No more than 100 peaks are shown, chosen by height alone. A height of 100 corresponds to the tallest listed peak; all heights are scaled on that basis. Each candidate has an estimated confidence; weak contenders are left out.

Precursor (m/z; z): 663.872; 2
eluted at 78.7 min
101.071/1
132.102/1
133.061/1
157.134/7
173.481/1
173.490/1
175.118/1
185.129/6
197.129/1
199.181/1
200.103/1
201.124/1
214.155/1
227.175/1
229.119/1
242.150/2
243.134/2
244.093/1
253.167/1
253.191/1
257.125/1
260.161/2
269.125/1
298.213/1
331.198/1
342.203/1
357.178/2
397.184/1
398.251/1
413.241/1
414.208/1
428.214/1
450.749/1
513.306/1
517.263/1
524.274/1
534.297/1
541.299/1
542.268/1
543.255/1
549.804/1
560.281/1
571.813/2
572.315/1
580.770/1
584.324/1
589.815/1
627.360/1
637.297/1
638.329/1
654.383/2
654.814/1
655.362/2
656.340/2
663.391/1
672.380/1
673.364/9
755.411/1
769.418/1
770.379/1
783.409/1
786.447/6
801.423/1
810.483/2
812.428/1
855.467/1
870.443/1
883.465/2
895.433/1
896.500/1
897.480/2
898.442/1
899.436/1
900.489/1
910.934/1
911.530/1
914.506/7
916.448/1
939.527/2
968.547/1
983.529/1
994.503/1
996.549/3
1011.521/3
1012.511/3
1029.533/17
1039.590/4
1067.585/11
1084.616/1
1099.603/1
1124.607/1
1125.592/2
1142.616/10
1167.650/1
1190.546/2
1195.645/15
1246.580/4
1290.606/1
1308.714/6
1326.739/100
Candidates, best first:
#1 ALLDQIREGAQL - 99%
Modifications: none
Formula: C57H99N17O19
Backbone bonds with an ion: 10 of 11
Source protein: Actin nucleation-promoting factor WASL (WASL, O00401)
Position in protein: 408-419
Taxon: Homo sapiens
Observed mass: 1325.729 Da
Residues whose order the peaks leave open: A1-L2
Identified fragments:
101.071 imm. Q
132.102 y1+
157.134 a2+
185.129 b2+
199.181 internal LL-CO
200.103 internal AQ
201.124 internal LD-CO
227.175 internal LL
229.119 internal LD
242.150 y2-H2O+
243.134 y2-NH3+
244.093 internal DQ
257.125 internal GAQ
260.161 y2+
298.213 b3+
331.198 y3+
342.203 internal LLD
357.178 internal LDQ
398.251 internal QIR
413.241 b4+
414.208 internal REGA
513.306 a5+
517.263 y5+
524.274 b5-NH3+
534.297 b10++
541.299 b5+
571.813 y10++
572.315 y10++ 13C
589.815 b11-NH3++
654.383 b6+
655.362 parent-NH3++
656.340 y6-NH3+
673.364 y6+
769.418 y7-NH3+
786.447 y7+
810.483 b7+
896.500 y8-H2O+
897.480 y8-NH3+
911.530 a8+
914.506 y8+
939.527 b8+
968.547 a9+
996.549 b9+
1011.521 y9-H2O+
1012.511 y9-NH3+
1029.533 y9+
1039.590 a10+
1067.585 b10+
1124.607 y10-H2O+
1125.592 y10-NH3+
1142.616 y10+
1167.650 a11+
1195.645 b11+
1326.739 parent+

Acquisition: Taxonomy: Homo sapiens. Experimental condition: run type: fraction series; strain: SK-N-MC expressing HLA-A*02:01; material: cells; health: Ewing sarcoma; treatment: untreated; extract: HLA class I peptides (bb7.2 immunoprecipitation); fraction: 4. The analysis was done without digesting the sample with a protease. The instrument in this experiment was Orbitrap Fusion.